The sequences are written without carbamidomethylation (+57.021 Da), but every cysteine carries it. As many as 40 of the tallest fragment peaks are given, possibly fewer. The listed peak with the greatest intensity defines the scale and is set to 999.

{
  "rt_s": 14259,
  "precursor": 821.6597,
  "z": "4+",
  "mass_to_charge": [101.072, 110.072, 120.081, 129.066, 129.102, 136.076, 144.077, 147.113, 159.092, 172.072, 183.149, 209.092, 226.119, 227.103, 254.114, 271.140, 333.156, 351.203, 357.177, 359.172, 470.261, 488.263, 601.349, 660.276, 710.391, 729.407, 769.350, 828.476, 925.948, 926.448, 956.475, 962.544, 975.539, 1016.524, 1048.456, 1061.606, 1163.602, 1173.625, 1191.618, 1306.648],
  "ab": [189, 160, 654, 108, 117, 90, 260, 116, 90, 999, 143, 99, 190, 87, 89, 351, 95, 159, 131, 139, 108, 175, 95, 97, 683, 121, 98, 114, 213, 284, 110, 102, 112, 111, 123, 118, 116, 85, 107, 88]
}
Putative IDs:
1. (+43.01)-QVFGQTTIHQHIPFNWDSEFVQLHFGK (0.90)
Modified residues: carbamylation on the N-terminus; Elemental formula: C153H215N41O41; Theoretical neutral mass: 3282.5999 Da; Intensity explained: 66%; Species: Homo sapiens; Measured neutral mass: 3282.610 Da; Order taken from the database: F3-I12, P13-W16, S18-E19, F25-G26
Annotated peaks:
m/z 101.072: immonium Q
m/z 110.072: immonium H
m/z 120.081: immonium F
m/z 129.102: y1-H2O
m/z 144.077: a1
m/z 147.113: y1
m/z 159.092: immonium W
m/z 172.072: b1
m/z 254.114: b2-NH3
m/z 271.140: b2
m/z 333.156: internal-FGQ
m/z 351.203: y3
m/z 359.172: internal-PFN
m/z 488.263: y4
m/z 601.349: y5
m/z 660.276: internal-PFNWD
m/z 729.407: y6
m/z 828.476: y7
m/z 925.948: y15++
m/z 926.448: y15++ isotope
m/z 975.539: y8
m/z 1191.618: y10
m/z 1306.648: y11

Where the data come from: This sample is of Homo sapiens origin. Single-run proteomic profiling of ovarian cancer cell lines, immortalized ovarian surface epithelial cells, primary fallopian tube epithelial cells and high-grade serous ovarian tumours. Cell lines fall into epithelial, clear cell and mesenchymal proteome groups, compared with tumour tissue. Recorded for this sample: material: cell line; strain: SNU119. Proteins were subjected to digestion with trypsin. The peptide ions were fragmented by HCD.